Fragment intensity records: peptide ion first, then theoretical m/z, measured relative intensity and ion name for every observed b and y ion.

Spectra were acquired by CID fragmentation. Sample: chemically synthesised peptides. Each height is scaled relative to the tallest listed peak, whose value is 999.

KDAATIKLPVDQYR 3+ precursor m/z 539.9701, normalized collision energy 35
m/z: 158.087 | intensity: 1 | assignment: b3++;
m/z: 175.119 | intensity: 8 | assignment: y1;
m/z: 193.605 | intensity: 1 | assignment: b4++;
m/z: 244.129 | intensity: 27 | assignment: b2;
m/z: 291.138 | intensity: 1 | assignment: y4++;
m/z: 315.166 | intensity: 11 | assignment: b3;
m/z: 338.182 | intensity: 12 | assignment: y2;
m/z: 340.672 | intensity: 8 | assignment: y5++;
m/z: 364.719 | intensity: 4 | assignment: b7++;
m/z: 386.203 | intensity: 14 | assignment: b4;
m/z: 389.198 | intensity: 612 | assignment: y6++;
m/z: 421.261 | intensity: 243 | assignment: b8++;
m/z: 445.740 | intensity: 277 | assignment: y7++;
m/z: 466.241 | intensity: 157 | assignment: y3;
m/z: 469.787 | intensity: 32 | assignment: b9++;
m/z: 487.251 | intensity: 20 | assignment: b5;
m/z: 509.788 | intensity: 73 | assignment: y8++;
m/z: 519.321 | intensity: 46 | assignment: b10++;
m/z: 566.330 | intensity: 31 | assignment: y9++;
m/z: 576.835 | intensity: 137 | assignment: b11++;
m/z: 581.268 | intensity: 198 | assignment: y4;
m/z: 600.335 | intensity: 116 | assignment: b6;
m/z: 616.854 | intensity: 46 | assignment: y10++;
m/z: 640.864 | intensity: 6 | assignment: b12++;
m/z: 652.372 | intensity: 96 | assignment: y11++;
m/z: 680.336 | intensity: 114 | assignment: y5;
m/z: 687.891 | intensity: 320 | assignment: y12++;
m/z: 722.396 | intensity: 15 | assignment: b13++;
m/z: 728.430 | intensity: 169 | assignment: b7;
m/z: 745.404 | intensity: 999 | assignment: y13++;
m/z: 777.389 | intensity: 810 | assignment: y6;
m/z: 841.514 | intensity: 132 | assignment: b8;
m/z: 890.473 | intensity: 104 | assignment: y7;
m/z: 938.567 | intensity: 1 | assignment: b9;
m/z: 1018.568 | intensity: 30 | assignment: y8;
m/z: 1037.635 | intensity: 1 | assignment: b10;
m/z: 1131.652 | intensity: 4 | assignment: y9;
m/z: 1232.700 | intensity: 1 | assignment: y10

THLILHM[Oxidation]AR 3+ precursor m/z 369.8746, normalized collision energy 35
m/z: 120.061 | intensity: 1 | assignment: b2++;
m/z: 175.119 | intensity: 11 | assignment: y1;
m/z: 197.099 | intensity: 2 | assignment: y3++;
m/z: 239.114 | intensity: 264 | assignment: b2;
m/z: 246.156 | intensity: 36 | assignment: y2;
m/z: 265.629 | intensity: 70 | assignment: y4++;
m/z: 289.687 | intensity: 1 | assignment: b5++;
m/z: 322.171 | intensity: 143 | assignment: y5++;
m/z: 352.198 | intensity: 223 | assignment: b3;
m/z: 358.216 | intensity: 177 | assignment: b6++;
m/z: 378.713 | intensity: 54 | assignment: y6++;
m/z: 393.191 | intensity: 135 | assignment: y3;
m/z: 431.734 | intensity: 31 | assignment: b7++;
m/z: 435.255 | intensity: 999 | assignment: y7++;
m/z: 465.282 | intensity: 48 | assignment: b4;
m/z: 467.252 | intensity: 12 | assignment: b8++;
m/z: 503.784 | intensity: 65 | assignment: y8++;
m/z: 530.250 | intensity: 93 | assignment: y4;
m/z: 578.366 | intensity: 60 | assignment: b5;
m/z: 643.334 | intensity: 71 | assignment: y5;
m/z: 715.425 | intensity: 2 | assignment: b6;
m/z: 756.419 | intensity: 5 | assignment: y6;
m/z: 869.503 | intensity: 1 | assignment: y7

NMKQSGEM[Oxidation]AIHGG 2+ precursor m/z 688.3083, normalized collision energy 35
m/z: 246.091 | intensity: 40 | assignment: b2;
m/z: 270.120 | intensity: 197 | assignment: y3;
m/z: 301.142 | intensity: 333 | assignment: y6++;
m/z: 323.652 | intensity: 16 | assignment: b6++;
m/z: 365.663 | intensity: 29 | assignment: y7++;
m/z: 374.186 | intensity: 70 | assignment: b3;
m/z: 383.204 | intensity: 79 | assignment: y4;
m/z: 388.174 | intensity: 15 | assignment: b7++;
m/z: 437.690 | intensity: 33 | assignment: y9++;
m/z: 454.241 | intensity: 58 | assignment: y5;
m/z: 497.210 | intensity: 20 | assignment: b9++;
m/z: 502.244 | intensity: 286 | assignment: b4;
m/z: 553.752 | intensity: 77 | assignment: b10++;
m/z: 565.767 | intensity: 713 | assignment: y11++;
m/z: 589.276 | intensity: 149 | assignment: b5;
m/z: 601.276 | intensity: 347 | assignment: y6;
m/z: 622.282 | intensity: 999 | assignment: b11++;
m/z: 631.287 | intensity: 336 | assignment: y12++;
m/z: 646.298 | intensity: 225 | assignment: b6;
m/z: 650.792 | intensity: 444 | assignment: b12++;
m/z: 730.319 | intensity: 72 | assignment: y7;
m/z: 775.340 | intensity: 87 | assignment: b7;
m/z: 787.340 | intensity: 205 | assignment: y8;
m/z: 874.372 | intensity: 321 | assignment: y9;
m/z: 922.376 | intensity: 45 | assignment: b8;
m/z: 993.413 | intensity: 80 | assignment: b9;
m/z: 1002.431 | intensity: 292 | assignment: y10;
m/z: 1106.497 | intensity: 293 | assignment: b10;
m/z: 1130.526 | intensity: 63 | assignment: y11;
m/z: 1243.556 | intensity: 14 | assignment: b11;
m/z: 1261.566 | intensity: 11 | assignment: y12;
m/z: 1300.577 | intensity: 4 | assignment: b12

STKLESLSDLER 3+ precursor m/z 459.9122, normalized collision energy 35
m/z: 159.095 | intensity: 2 | assignment: b3++;
m/z: 175.119 | intensity: 45 | assignment: y1;
m/z: 189.087 | intensity: 44 | assignment: b2;
m/z: 209.126 | intensity: 13 | assignment: y3++;
m/z: 266.640 | intensity: 42 | assignment: y4++;
m/z: 280.158 | intensity: 16 | assignment: b5++;
m/z: 304.162 | intensity: 193 | assignment: y2;
m/z: 310.156 | intensity: 463 | assignment: y5++;
m/z: 317.182 | intensity: 26 | assignment: b3;
m/z: 323.674 | intensity: 21 | assignment: b6++;
m/z: 366.698 | intensity: 188 | assignment: y6++;
m/z: 380.216 | intensity: 215 | assignment: b7++;
m/z: 410.214 | intensity: 98 | assignment: y7++;
m/z: 417.246 | intensity: 306 | assignment: y3;
m/z: 423.732 | intensity: 211 | assignment: b8++;
m/z: 430.266 | intensity: 18 | assignment: b4;
m/z: 474.735 | intensity: 3 | assignment: y8++;
m/z: 481.245 | intensity: 125 | assignment: b9++;
m/z: 531.277 | intensity: 15 | assignment: y9++;
m/z: 532.273 | intensity: 454 | assignment: y4;
m/z: 537.787 | intensity: 100 | assignment: b10++;
m/z: 559.309 | intensity: 114 | assignment: b5;
m/z: 595.325 | intensity: 189 | assignment: y10++;
m/z: 602.309 | intensity: 38 | assignment: b11++;
m/z: 619.305 | intensity: 999 | assignment: y5;
m/z: 645.849 | intensity: 10 | assignment: y11++;
m/z: 646.341 | intensity: 235 | assignment: b6;
m/z: 732.389 | intensity: 21 | assignment: y6;
m/z: 759.425 | intensity: 230 | assignment: b7;
m/z: 819.421 | intensity: 10 | assignment: y7;
m/z: 846.457 | intensity: 20 | assignment: b8;
m/z: 961.484 | intensity: 23 | assignment: b9;
m/z: 1061.547 | intensity: 1 | assignment: y9;
m/z: 1074.568 | intensity: 1 | assignment: b10

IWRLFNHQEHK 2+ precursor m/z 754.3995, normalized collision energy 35
m/z: 284.172 | intensity: 69 | assignment: y2;
m/z: 396.691 | intensity: 22 | assignment: y6++;
m/z: 413.214 | intensity: 60 | assignment: y3;
m/z: 456.272 | intensity: 54 | assignment: b3;
m/z: 470.225 | intensity: 31 | assignment: y7++;
m/z: 484.267 | intensity: 11 | assignment: b7++;
m/z: 526.767 | intensity: 40 | assignment: y8++;
m/z: 541.273 | intensity: 88 | assignment: y4;
m/z: 548.296 | intensity: 63 | assignment: b8++;
m/z: 569.356 | intensity: 76 | assignment: b4;
m/z: 604.818 | intensity: 31 | assignment: y9++;
m/z: 612.817 | intensity: 127 | assignment: b9++;
m/z: 678.332 | intensity: 71 | assignment: y5;
m/z: 681.347 | intensity: 999 | assignment: b10++;
m/z: 697.857 | intensity: 59 | assignment: y10++;
m/z: 716.424 | intensity: 110 | assignment: b5;
m/z: 792.375 | intensity: 56 | assignment: y6;
m/z: 830.467 | intensity: 134 | assignment: b6;
m/z: 939.443 | intensity: 33 | assignment: y7;
m/z: 967.526 | intensity: 232 | assignment: b7;
m/z: 1052.527 | intensity: 37 | assignment: y8;
m/z: 1095.585 | intensity: 214 | assignment: b8;
m/z: 1208.628 | intensity: 61 | assignment: y9;
m/z: 1224.627 | intensity: 422 | assignment: b9;
m/z: 1361.686 | intensity: 29 | assignment: b10

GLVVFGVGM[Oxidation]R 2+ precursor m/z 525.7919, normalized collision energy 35
m/z: 171.113 | intensity: 48 | assignment: b2;
m/z: 175.119 | intensity: 32 | assignment: y1;
m/z: 270.181 | intensity: 410 | assignment: b3;
m/z: 322.154 | intensity: 115 | assignment: y2;
m/z: 341.671 | intensity: 139 | assignment: y6++;
m/z: 369.250 | intensity: 391 | assignment: b4;
m/z: 379.176 | intensity: 564 | assignment: y3;
m/z: 391.205 | intensity: 88 | assignment: y7++;
m/z: 440.739 | intensity: 388 | assignment: y8++;
m/z: 478.244 | intensity: 170 | assignment: y4;
m/z: 497.281 | intensity: 101 | assignment: y9++;
m/z: 516.318 | intensity: 939 | assignment: b5;
m/z: 535.266 | intensity: 909 | assignment: y5;
m/z: 573.340 | intensity: 142 | assignment: b6;
m/z: 672.408 | intensity: 490 | assignment: b7;
m/z: 682.334 | intensity: 999 | assignment: y6;
m/z: 729.429 | intensity: 119 | assignment: b8;
m/z: 781.403 | intensity: 579 | assignment: y7;
m/z: 876.465 | intensity: 59 | assignment: b9;
m/z: 880.471 | intensity: 85 | assignment: y8

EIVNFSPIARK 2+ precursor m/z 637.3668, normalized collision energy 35
m/z: 243.134 | intensity: 153 | assignment: b2;
m/z: 292.698 | intensity: 15 | assignment: y5++;
m/z: 303.214 | intensity: 45 | assignment: y2;
m/z: 336.214 | intensity: 8 | assignment: y6++;
m/z: 342.202 | intensity: 45 | assignment: b3;
m/z: 374.251 | intensity: 72 | assignment: y3;
m/z: 409.748 | intensity: 46 | assignment: y7++;
m/z: 456.245 | intensity: 107 | assignment: b4;
m/z: 466.769 | intensity: 296 | assignment: y8++;
m/z: 487.335 | intensity: 43 | assignment: y4;
m/z: 516.303 | intensity: 999 | assignment: y9++;
m/z: 564.314 | intensity: 22 | assignment: b10++;
m/z: 572.846 | intensity: 242 | assignment: y10++;
m/z: 584.388 | intensity: 643 | assignment: y5;
m/z: 603.314 | intensity: 145 | assignment: b5;
m/z: 671.420 | intensity: 926 | assignment: y6;
m/z: 690.346 | intensity: 68 | assignment: b6;
m/z: 787.398 | intensity: 15 | assignment: b7;
m/z: 818.488 | intensity: 435 | assignment: y7;
m/z: 900.483 | intensity: 10 | assignment: b8;
m/z: 932.531 | intensity: 552 | assignment: y8;
m/z: 971.520 | intensity: 19 | assignment: b9;
m/z: 1031.600 | intensity: 228 | assignment: y9;
m/z: 1127.621 | intensity: 79 | assignment: b10;
m/z: 1144.684 | intensity: 6 | assignment: y10

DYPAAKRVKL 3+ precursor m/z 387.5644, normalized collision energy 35
m/z: 132.102 | intensity: 15 | assignment: y1;
m/z: 180.136 | intensity: 2 | assignment: y3++;
m/z: 258.187 | intensity: 5 | assignment: y4++;
m/z: 260.197 | intensity: 22 | assignment: y2;
m/z: 279.098 | intensity: 97 | assignment: b2;
m/z: 322.234 | intensity: 25 | assignment: y5++;
m/z: 323.663 | intensity: 16 | assignment: b6++;
m/z: 357.753 | intensity: 11 | assignment: y6++;
m/z: 359.265 | intensity: 43 | assignment: y3;
m/z: 376.150 | intensity: 71 | assignment: b3;
m/z: 393.271 | intensity: 18 | assignment: y7++;
m/z: 441.798 | intensity: 999 | assignment: y8++;
m/z: 447.187 | intensity: 1 | assignment: b4;
m/z: 451.248 | intensity: 16 | assignment: b8++;
m/z: 515.296 | intensity: 99 | assignment: b9++;
m/z: 515.366 | intensity: 99 | assignment: y4;
m/z: 518.225 | intensity: 19 | assignment: b5;
m/z: 523.329 | intensity: 100 | assignment: y9++;
m/z: 643.461 | intensity: 11 | assignment: y5;
m/z: 646.320 | intensity: 3 | assignment: b6;
m/z: 714.498 | intensity: 3 | assignment: y6;
m/z: 785.536 | intensity: 3 | assignment: y7;
m/z: 802.421 | intensity: 1 | assignment: b7;
m/z: 882.588 | intensity: 1 | assignment: y8;
m/z: 901.489 | intensity: 2 | assignment: b8

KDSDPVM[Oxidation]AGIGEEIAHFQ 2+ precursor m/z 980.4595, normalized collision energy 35
m/z: 294.145 | intensity: 25 | assignment: y2;
m/z: 331.161 | intensity: 11 | assignment: b3;
m/z: 431.204 | intensity: 126 | assignment: y3;
m/z: 446.188 | intensity: 418 | assignment: b4;
m/z: 459.205 | intensity: 11 | assignment: b9++;
m/z: 502.241 | intensity: 90 | assignment: y4;
m/z: 522.261 | intensity: 5 | assignment: y9++;
m/z: 543.241 | intensity: 9 | assignment: b5;
m/z: 544.258 | intensity: 6 | assignment: b11++;
m/z: 586.291 | intensity: 11 | assignment: y11++;
m/z: 615.325 | intensity: 75 | assignment: y5;
m/z: 642.309 | intensity: 105 | assignment: b6;
m/z: 659.808 | intensity: 12 | assignment: y12++;
m/z: 673.301 | intensity: 20 | assignment: b13++;
m/z: 709.343 | intensity: 12 | assignment: y13++;
m/z: 729.843 | intensity: 29 | assignment: b14++;
m/z: 744.367 | intensity: 85 | assignment: y6;
m/z: 757.869 | intensity: 137 | assignment: y14++;
m/z: 765.361 | intensity: 44 | assignment: b15++;
m/z: 789.345 | intensity: 81 | assignment: b7;
m/z: 815.383 | intensity: 37 | assignment: y15++;
m/z: 833.891 | intensity: 609 | assignment: b16++;
m/z: 858.898 | intensity: 59 | assignment: y16++;
m/z: 860.382 | intensity: 115 | assignment: b8;
m/z: 873.410 | intensity: 39 | assignment: y7;
m/z: 907.425 | intensity: 999 | assignment: b17++;
m/z: 916.412 | intensity: 722 | assignment: y17++;
m/z: 917.403 | intensity: 214 | assignment: b9;
m/z: 930.432 | intensity: 383 | assignment: y8;
m/z: 1030.487 | intensity: 159 | assignment: b10;
m/z: 1043.516 | intensity: 77 | assignment: y9;
m/z: 1087.509 | intensity: 21 | assignment: b11;
m/z: 1100.537 | intensity: 234 | assignment: y10;
m/z: 1171.574 | intensity: 180 | assignment: y11;
m/z: 1216.551 | intensity: 81 | assignment: b12;
m/z: 1318.610 | intensity: 131 | assignment: y12;
m/z: 1345.594 | intensity: 68 | assignment: b13;
m/z: 1417.678 | intensity: 12 | assignment: y13;
m/z: 1458.678 | intensity: 111 | assignment: b14;
m/z: 1514.731 | intensity: 564 | assignment: y14;
m/z: 1529.715 | intensity: 213 | assignment: b15;
m/z: 1629.758 | intensity: 14 | assignment: y15;
m/z: 1666.774 | intensity: 42 | assignment: b16;
m/z: 1716.790 | intensity: 33 | assignment: y16;
m/z: 1813.843 | intensity: 3 | assignment: b17;
m/z: 1831.817 | intensity: 7 | assignment: y17

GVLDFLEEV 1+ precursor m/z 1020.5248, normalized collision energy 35
m/z: 376.171 | intensity: 6 | assignment: y3;
m/z: 385.208 | intensity: 13 | assignment: b4;
m/z: 489.255 | intensity: 36 | assignment: y4;
m/z: 532.277 | intensity: 73 | assignment: b5;
m/z: 636.324 | intensity: 36 | assignment: y5;
m/z: 645.361 | intensity: 139 | assignment: b6;
m/z: 751.351 | intensity: 13 | assignment: y6;
m/z: 774.403 | intensity: 288 | assignment: b7;
m/z: 864.435 | intensity: 49 | assignment: y7;
m/z: 903.446 | intensity: 999 | assignment: b8;
m/z: 963.503 | intensity: 8 | assignment: y8

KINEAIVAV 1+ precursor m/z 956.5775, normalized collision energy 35
m/z: 288.192 | intensity: 1 | assignment: y3;
m/z: 356.229 | intensity: 11 | assignment: b3;
m/z: 401.276 | intensity: 1 | assignment: y4;
m/z: 472.313 | intensity: 15 | assignment: y5;
m/z: 485.272 | intensity: 45 | assignment: b4;
m/z: 556.309 | intensity: 85 | assignment: b5;
m/z: 601.356 | intensity: 5 | assignment: y6;
m/z: 669.393 | intensity: 472 | assignment: b6;
m/z: 715.398 | intensity: 9 | assignment: y7;
m/z: 768.461 | intensity: 999 | assignment: b7;
m/z: 828.483 | intensity: 5 | assignment: y8;
m/z: 839.499 | intensity: 864 | assignment: b8